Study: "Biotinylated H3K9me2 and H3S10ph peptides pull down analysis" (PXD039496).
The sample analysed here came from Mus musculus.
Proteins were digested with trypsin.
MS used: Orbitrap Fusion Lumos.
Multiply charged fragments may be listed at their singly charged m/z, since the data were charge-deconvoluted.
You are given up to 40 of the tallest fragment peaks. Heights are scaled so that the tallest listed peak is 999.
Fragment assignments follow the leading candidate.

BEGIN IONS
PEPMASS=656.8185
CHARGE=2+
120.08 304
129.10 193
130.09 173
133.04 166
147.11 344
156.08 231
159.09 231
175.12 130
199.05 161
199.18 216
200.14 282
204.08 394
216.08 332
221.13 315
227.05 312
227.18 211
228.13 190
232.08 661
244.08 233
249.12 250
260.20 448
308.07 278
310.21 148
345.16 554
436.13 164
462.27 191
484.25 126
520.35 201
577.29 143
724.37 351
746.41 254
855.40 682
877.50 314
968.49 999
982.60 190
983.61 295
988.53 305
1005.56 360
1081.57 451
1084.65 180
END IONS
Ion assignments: y1 = 147.11; y2 = 260.20; y4 = 520.35; y7 = 877.50; y8 = 1005.56; b2 = 308.07; b3 = 436.13; y1-H2O = 129.10; y1-NH3 = 130.09; y6-H2O = 746.41; y8-NH3 = 988.53; b2-CH4SO = 244.08; a1 = 133.04; imm. F = 120.08
Hits:
  C[+57.0215]M[+15.9949]QLT[+27.9949]DFILK 0.85
Elemental formula: C57H93N13O18S2 | Theoretical neutral mass: 1311.6203 Da | Explained intensity: 31% | Backbone bonds with an ion: 5 of 9 | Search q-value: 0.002 | Order not shown by the fragments: C1-M2, L4-D6, F7-I8